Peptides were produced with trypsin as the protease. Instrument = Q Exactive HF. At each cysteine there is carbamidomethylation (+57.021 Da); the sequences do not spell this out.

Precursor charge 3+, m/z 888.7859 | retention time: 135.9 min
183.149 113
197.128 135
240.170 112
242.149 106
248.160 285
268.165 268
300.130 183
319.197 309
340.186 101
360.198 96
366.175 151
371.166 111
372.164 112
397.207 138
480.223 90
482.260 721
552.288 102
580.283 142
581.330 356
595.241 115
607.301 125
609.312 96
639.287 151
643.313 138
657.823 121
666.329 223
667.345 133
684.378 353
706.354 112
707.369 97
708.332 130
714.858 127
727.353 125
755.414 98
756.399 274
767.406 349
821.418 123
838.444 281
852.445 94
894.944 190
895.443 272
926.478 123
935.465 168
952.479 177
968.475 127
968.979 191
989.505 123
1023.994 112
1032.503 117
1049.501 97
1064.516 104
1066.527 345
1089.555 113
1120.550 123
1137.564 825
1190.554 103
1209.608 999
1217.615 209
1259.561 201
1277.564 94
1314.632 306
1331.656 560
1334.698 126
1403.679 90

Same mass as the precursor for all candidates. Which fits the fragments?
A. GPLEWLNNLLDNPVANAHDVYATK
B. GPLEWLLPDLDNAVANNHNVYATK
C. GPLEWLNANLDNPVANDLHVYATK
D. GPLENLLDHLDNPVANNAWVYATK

D, GPLENLLDHLDNPVANNAWVYATK.

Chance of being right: 0.99
Assignments: 248.160 (y2+) | 319.197 (y3+) | 482.260 (y4+) | 581.330 (y5+) | 767.406 (y6+) | 838.444 (y7+) | 952.479 (y8+) | 1066.527 (y9+) | 1137.564 (y10+) | 667.345 (y12++) | 268.165 (b3+) | 397.207 (b4+) | 852.445 (b8+) | 989.505 (b9+) | 1217.615 (b11+) | 609.312 (b11++) | 1331.656 (b12+) | 666.329 (b12++) | 714.858 (b13++) | 821.418 (y7-NH3+) | 935.465 (y8-NH3+) | 1049.501 (y9-NH3+) | 607.301 (b6-NH3+) | 1314.632 (b12-NH3+) | 657.823 (b12-NH3++) | 240.170 (a3+) | 197.128 (internal PV) | 300.130 (internal ANN) | 340.186 (internal PLE) | 366.175 (internal LDH) | 371.166 (internal ANNA) | 372.164 (internal NAW)